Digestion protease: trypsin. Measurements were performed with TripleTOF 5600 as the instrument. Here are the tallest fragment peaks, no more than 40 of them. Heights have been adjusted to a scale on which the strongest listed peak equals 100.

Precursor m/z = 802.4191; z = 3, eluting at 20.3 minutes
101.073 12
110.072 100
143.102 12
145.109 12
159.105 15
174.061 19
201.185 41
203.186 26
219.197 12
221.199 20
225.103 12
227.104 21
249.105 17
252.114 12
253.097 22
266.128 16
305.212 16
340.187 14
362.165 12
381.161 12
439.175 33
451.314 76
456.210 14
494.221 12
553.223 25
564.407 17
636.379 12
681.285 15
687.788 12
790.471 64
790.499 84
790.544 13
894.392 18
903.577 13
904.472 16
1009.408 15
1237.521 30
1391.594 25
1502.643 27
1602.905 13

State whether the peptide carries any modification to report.
Modified: yes (acetylation on the N-terminus and an iTRAQ 8-plex tag on K17).

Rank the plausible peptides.
1) [Acetyl]-MQHNQNVDIDHQLPEIK[iTRAQ8plex]	99%

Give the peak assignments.
- immonium H, 110.072
- b1, 174.061
- internal-PE, 227.104
- whole tag, 305.212
- internal-LPE, 340.187
- b3, 439.175
- y1, 451.314
- b4, 553.223
- y2, 564.407
- b5, 681.285
- b11^2, 687.788
- y4, 790.499
- b7, 894.392
- y5, 903.577
- b8, 1009.408
- b10, 1237.521
- b12, 1502.643

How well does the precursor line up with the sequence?
The error is +10.1 ppm, given a calculated m/z of 802.4110.

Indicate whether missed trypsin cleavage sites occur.
Missed cleavages: none.